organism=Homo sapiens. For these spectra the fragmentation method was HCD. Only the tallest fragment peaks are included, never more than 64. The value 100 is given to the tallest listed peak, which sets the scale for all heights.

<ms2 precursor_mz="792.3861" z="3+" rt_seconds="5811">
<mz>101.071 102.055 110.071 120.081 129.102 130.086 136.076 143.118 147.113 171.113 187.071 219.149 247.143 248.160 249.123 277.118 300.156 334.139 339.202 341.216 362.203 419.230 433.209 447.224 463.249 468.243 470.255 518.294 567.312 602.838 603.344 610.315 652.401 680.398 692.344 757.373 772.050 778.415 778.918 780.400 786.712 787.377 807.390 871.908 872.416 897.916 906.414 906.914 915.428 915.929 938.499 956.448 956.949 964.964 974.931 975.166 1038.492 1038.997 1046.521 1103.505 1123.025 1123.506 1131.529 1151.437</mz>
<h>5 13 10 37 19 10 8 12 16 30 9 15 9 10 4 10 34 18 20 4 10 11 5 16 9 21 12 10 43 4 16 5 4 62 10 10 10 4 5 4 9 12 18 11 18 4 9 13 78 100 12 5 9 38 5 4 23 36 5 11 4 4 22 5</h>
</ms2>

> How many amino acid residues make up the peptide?
It has 22 residues.

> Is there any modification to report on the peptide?
No, nothing to report.

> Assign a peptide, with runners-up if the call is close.
LGEFVSETESRGSESGIFTNTK (confidence 99%)

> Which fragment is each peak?
y1 147.113 | y2 248.160 | y3 362.203 | y4 463.249 | y5 610.315 | y13++ 692.344 | y15++ 807.390 | y16++ 871.908 | y17++ 915.428 | y18++ 964.964 | y19++ 1038.492 | y21++ 1131.529 | b2 171.113 | b3 300.156 | b4 447.224 | b18++ 956.949 | y1-H2O 129.102 | y1-NH3 130.086 | y17-H2O++ 906.414 | y17-NH3++ 906.914 | y18-NH3++ 956.448 | y21-NH3++ 1123.025 | a2 143.118 | a4 419.230 | precursor-NH3+++ 786.712 | int. GE 187.071 | int. FV-CO 219.149 | int. FV 247.143 | int. FT 249.123 | int. EF 277.118 | int. GEF 334.139 | int. GEFV 433.209 | imm(E) 102.055 | imm(F) 120.081 | y16++ isotope 872.416 | y17++ isotope 915.929 | y19++ isotope 1038.997

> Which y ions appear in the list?
y1, y2, y3, y4, y5, y13, y15, y16, y17, y18, y19 and y21.

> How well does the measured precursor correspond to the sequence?
The computed m/z is 792.3836; the error is therefore +3.2 ppm.